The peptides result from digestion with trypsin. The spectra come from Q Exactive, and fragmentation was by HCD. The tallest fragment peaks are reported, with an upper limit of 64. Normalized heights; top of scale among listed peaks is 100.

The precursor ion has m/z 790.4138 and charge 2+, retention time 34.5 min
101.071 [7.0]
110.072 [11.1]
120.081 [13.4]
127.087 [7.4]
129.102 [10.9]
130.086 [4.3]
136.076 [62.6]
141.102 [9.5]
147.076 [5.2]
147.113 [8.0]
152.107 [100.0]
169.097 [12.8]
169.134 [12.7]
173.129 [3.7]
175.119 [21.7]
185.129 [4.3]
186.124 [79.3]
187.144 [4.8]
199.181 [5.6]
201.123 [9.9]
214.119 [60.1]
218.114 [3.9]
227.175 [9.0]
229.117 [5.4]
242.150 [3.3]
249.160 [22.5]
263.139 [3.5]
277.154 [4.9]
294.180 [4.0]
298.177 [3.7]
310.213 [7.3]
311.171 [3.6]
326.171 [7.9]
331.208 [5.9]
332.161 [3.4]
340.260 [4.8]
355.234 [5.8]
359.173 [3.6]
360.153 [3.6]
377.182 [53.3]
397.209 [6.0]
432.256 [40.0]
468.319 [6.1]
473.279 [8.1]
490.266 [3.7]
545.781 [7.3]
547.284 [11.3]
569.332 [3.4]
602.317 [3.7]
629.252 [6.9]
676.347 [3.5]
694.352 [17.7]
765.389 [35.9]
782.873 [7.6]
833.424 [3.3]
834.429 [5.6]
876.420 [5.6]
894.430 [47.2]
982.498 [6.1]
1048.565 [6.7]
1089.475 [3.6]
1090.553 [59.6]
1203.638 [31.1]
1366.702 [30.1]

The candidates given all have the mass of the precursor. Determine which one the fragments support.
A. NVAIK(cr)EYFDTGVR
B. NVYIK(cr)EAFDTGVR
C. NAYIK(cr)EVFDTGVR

Answer: B (NVYIK(cr)EAFDTGVR). Looking at matched b and y ions, we get 7 for A, 15 for B and 6 for C.

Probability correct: 90%
Labelled peaks: Imm-F at 120.08, Imm-Y at 136.08, y1+ at 175.12, a2+ at 186.12, b2+ at 214.12, int. YI-CO at 249.16, int. VY at 263.14, int. YI at 277.15, int. K(cr)E-CO at 298.18, int. IK(cr) at 310.21, int. K(cr)E at 326.17, y3+ at 331.21, b3-H2O+ at 359.17, b3-NH3+ at 360.15, b3+ at 377.18, int. K(cr)EA at 397.21, y4+ at 432.26, int. YIK(cr) at 473.28, b4+ at 490.27, y9++ at 545.78, y5+ at 547.28, y10++ at 602.32, y6-H2O+ at 676.35, y6+ at 694.35, y7+ at 765.39, y8-H2O+ at 876.42, y8+ at 894.43, y9+ at 1090.55, y10+ at 1203.64, y11+ at 1366.70